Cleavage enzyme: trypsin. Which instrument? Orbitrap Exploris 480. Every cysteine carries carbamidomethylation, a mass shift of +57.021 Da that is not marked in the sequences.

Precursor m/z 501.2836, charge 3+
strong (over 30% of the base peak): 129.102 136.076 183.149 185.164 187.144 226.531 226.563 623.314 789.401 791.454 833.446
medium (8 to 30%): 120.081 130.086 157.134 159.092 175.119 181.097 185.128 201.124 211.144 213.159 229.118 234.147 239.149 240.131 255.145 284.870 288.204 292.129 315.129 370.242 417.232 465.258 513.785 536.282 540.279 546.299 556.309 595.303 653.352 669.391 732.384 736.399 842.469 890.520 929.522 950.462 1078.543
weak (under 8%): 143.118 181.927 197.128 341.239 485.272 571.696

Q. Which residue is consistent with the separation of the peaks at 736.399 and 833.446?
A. Gap of 97.047 observed, consistent with residue mass 97.053 for proline (P).

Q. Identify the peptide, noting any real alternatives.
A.
1. LKQDAIPLSYTPR (high)

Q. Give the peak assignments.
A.
immonium Y 136.076
y(1) 175.119
y(2)-17 255.145
internal QDA 315.129
b(3) 370.242
y(7)(2+) 417.232
y(8)-17(2+) 465.258
b(4) 485.272
y(4) 536.282
b(5) 556.309
y(5) 623.314
b(6) 669.391
y(6) 736.399
y(7) 833.446

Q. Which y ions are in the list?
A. y1, y4, y5, y6 and y7.